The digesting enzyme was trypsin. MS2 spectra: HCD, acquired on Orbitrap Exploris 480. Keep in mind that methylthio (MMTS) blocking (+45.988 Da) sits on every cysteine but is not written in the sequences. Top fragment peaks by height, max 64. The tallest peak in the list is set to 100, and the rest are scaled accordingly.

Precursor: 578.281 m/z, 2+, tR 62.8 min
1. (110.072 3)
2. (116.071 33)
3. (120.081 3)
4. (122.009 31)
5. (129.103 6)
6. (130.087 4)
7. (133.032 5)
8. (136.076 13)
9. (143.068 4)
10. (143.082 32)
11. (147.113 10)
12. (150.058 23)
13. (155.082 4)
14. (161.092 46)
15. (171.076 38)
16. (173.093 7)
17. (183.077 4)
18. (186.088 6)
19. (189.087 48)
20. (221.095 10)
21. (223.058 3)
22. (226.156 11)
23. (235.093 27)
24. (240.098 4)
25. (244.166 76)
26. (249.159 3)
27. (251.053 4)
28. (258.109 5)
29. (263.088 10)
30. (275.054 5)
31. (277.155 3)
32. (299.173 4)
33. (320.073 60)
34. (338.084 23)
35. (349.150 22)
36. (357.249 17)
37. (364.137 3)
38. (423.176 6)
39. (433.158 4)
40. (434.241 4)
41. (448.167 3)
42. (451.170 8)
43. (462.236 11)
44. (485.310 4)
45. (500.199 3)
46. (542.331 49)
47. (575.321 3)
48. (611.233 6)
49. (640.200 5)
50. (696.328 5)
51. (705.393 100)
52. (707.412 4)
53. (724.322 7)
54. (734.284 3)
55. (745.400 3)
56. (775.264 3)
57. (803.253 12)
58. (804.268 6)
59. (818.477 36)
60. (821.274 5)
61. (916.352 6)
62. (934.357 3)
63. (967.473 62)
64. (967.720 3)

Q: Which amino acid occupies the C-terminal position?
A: K, that is, lysine.

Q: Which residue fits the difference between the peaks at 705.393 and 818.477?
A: A residue mass of 113.084, that of leucine or isoleucine (L/I), matches the observed gap of 113.084.

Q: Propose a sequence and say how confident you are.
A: STCLYGQLPK
How sure: 0.99
Other contenders: none in contention

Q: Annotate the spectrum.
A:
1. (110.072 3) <none>
2. (116.071 33) <none>
3. (120.081 3) <none>
4. (122.009 31) <none>
5. (129.103 6) <y1-H2O>
6. (130.087 4) <y1-NH3>
7. (133.032 5) <none>
8. (136.076 13) <Y immonium>
9. (143.068 4) <none>
10. (143.082 32) <none>
11. (147.113 10) <y1>
12. (150.058 23) <none>
13. (155.082 4) <none>
14. (161.092 46) <a2>
15. (171.076 38) <b2-H2O>
16. (173.093 7) <none>
17. (183.077 4) <none>
18. (186.088 6) <int(GQ)>
19. (189.087 48) <b2>
20. (221.095 10) <none>
21. (223.058 3) <int(TC-CO)>
22. (226.156 11) <y2-H2O>
23. (235.093 27) <int(CL-CO)>
24. (240.098 4) <none>
25. (244.166 76) <y2>
26. (249.159 3) <int(LY-CO)>
27. (251.053 4) <int(TC)>
28. (258.109 5) <none>
29. (263.088 10) <int(CL)>
30. (275.054 5) <none>
31. (277.155 3) <int(LY)>
32. (299.173 4) <int(GQL)>
33. (320.073 60) <b3-H2O>
34. (338.084 23) <b3>
35. (349.150 22) <int(YGQ)>
36. (357.249 17) <y3>
37. (364.137 3) <int(TCL)>
38. (423.176 6) <a4>
39. (433.158 4) <b4-H2O>
40. (434.241 4) <none>
41. (448.167 3) <none>
42. (451.170 8) <b4>
43. (462.236 11) <int(LYGQ)>
44. (485.310 4) <y4>
45. (500.199 3) <none>
46. (542.331 49) <y5>
47. (575.321 3) <none>
48. (611.233 6) <none>
49. (640.200 5) <none>
50. (696.328 5) <none>
51. (705.393 100) <y6>
52. (707.412 4) <none>
53. (724.322 7) <none>
54. (734.284 3) <none>
55. (745.400 3) <none>
56. (775.264 3) <none>
57. (803.253 12) <none>
58. (804.268 6) <none>
59. (818.477 36) <y7>
60. (821.274 5) <none>
61. (916.352 6) <none>
62. (934.357 3) <none>
63. (967.473 62) <y8>
64. (967.720 3) <none>

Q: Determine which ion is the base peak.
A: The ion at m/z 705.393 is y6, corresponding to the last 6 residues (YGQLPK), charge 1+.

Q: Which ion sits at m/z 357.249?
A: m/z 357.249 is assigned as y3, that is, the last 3 residues (LPK), charge 1+.

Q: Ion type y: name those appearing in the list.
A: y1, y2, y3, y4, y5, y6, y7 and y8.